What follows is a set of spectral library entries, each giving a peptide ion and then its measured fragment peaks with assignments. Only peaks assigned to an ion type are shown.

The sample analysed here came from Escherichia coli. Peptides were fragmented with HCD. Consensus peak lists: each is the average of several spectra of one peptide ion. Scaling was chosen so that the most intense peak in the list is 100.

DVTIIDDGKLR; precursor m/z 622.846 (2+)
* 86.097/100 [Imm-L/I]
* 158.093/3 [y1-17]
* 175.119/26 [y1]
* 187.108/65 [a2]
* 215.103/37 [b2]
* 288.203/3 [y2]
* 298.140/38 [b3-18]
* 314.207/5 [VTI internal]
* 316.150/36 [b3]
* 342.202/65 [IID internal]
* 408.733/12 [y7(2+)]
* 411.224/15 [b4-18]
* 429.236/4 [b4]
* 465.276/6 [y8(2+)]
* 473.320/26 [y4]
* 515.798/11 [y9(2+)]
* 588.347/24 [y5]
* 703.373/44 [y6]
* 816.458/75 [y7]
* 929.542/23 [y8]
* 1030.590/27 [y9]
ID confidence: 0.99